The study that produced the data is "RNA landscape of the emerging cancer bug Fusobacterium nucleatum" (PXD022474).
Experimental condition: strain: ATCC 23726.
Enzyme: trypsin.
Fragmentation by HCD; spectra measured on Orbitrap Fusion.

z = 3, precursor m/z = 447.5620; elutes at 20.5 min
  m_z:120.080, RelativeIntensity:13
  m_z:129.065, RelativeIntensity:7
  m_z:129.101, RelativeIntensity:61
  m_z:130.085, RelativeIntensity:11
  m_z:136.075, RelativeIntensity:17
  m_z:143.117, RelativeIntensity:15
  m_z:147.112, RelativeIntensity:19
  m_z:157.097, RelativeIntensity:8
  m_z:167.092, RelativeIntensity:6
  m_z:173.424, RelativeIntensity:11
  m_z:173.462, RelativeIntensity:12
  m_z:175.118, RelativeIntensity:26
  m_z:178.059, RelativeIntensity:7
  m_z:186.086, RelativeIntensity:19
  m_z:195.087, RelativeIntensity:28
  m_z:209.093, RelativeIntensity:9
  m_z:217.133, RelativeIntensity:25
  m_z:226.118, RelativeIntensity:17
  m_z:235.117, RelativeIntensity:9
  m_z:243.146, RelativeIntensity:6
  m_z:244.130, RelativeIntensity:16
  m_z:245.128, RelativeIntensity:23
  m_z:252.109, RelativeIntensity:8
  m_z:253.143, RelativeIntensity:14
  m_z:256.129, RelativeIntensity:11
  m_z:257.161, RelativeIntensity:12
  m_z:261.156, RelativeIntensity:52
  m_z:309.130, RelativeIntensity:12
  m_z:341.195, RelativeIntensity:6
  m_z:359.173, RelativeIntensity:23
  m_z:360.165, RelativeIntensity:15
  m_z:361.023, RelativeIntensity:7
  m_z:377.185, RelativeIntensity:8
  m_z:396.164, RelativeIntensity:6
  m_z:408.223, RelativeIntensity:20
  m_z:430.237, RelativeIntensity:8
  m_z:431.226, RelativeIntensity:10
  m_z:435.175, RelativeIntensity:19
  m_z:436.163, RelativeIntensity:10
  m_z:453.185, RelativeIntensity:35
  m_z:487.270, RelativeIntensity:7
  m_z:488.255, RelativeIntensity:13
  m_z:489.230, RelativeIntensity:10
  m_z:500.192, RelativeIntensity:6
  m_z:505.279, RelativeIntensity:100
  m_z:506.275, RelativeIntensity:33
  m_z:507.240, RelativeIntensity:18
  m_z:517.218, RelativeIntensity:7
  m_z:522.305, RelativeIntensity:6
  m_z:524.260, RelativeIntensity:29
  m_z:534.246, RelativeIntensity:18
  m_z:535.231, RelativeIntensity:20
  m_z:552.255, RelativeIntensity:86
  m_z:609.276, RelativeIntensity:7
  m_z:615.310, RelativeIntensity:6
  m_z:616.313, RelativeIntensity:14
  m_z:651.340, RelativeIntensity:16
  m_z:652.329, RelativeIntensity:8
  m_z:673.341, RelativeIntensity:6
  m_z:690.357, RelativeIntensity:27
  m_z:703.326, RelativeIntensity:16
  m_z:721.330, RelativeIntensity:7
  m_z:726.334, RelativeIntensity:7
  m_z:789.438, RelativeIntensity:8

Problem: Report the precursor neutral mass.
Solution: M = (m/z − 1.00728) × 3 = 1339.664 Da.

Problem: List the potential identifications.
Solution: GHNSGVVGQPFNK 0.99

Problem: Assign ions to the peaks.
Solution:
120.08 F immonium
129.10 y1-H2O
130.09 y1-NH3
147.11 y1
157.10 int GV
167.09 a2
186.09 int GQ
195.09 b2
217.13 int PF-CO
226.12 int QP
243.15 y2-H2O
244.13 y2-NH3
245.13 int PF
252.11 int HN
253.14 y4++
261.16 y2
309.13 b3
359.17 int PFN
396.16 b4
408.22 y3
435.18 b5-H2O
436.16 b5-NH3
453.19 b5
487.27 y4-H2O
488.26 y4-NH3
505.28 y4
524.26 a6
534.25 b6-H2O
535.23 b6-NH3
552.26 b6
616.31 y5-NH3
673.34 y6-NH3
690.36 y6
789.44 y7